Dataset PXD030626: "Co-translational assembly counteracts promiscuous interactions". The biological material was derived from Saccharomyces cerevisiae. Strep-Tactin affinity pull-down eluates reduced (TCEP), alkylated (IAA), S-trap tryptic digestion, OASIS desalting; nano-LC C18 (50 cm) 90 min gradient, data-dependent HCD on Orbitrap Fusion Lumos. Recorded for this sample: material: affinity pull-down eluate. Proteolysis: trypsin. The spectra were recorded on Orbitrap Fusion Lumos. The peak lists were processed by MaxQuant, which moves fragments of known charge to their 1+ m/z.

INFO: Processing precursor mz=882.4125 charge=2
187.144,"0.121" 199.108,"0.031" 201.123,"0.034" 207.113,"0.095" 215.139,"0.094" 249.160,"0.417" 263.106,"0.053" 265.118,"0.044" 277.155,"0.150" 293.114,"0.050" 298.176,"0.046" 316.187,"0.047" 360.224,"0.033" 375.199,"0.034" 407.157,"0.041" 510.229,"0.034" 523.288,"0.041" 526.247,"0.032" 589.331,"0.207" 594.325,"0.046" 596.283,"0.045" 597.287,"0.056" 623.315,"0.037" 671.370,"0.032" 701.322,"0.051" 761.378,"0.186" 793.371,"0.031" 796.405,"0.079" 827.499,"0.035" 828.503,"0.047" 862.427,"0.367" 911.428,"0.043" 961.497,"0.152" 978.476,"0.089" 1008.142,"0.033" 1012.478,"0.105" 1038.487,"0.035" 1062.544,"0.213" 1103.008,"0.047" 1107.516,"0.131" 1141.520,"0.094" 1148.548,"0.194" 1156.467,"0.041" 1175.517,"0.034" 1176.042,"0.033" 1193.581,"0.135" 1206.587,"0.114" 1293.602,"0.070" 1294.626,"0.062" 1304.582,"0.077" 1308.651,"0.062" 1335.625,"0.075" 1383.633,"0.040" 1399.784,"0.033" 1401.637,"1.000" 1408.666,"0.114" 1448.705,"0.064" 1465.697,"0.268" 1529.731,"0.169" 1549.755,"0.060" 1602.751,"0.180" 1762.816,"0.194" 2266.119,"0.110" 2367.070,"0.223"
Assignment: SFKPYETDAMAGGYVK (prob. 90%)
Precursor mass error: -7.5 ppm
Matched intensity: 27%
Protein: DNA-directed RNA polymerase I subunit RPA190 (RPA190, P10964)
Protein positions: 968-983
Protein's organism: Saccharomyces cerevisiae
Neutral mass: 1762.810 Da
Order not fixed by the main ion series: S1-F2, A9-M10, G12-K16
Matched peaks:
523.29,y5
594.33,y6
796.41,y8
911.43,y9
1012.48,y10
1141.52,y11
1304.58,y12
1401.64,y13
701.32,y13++
1529.73,y14
623.32,b5
1383.63,y13-H2O
207.11,a2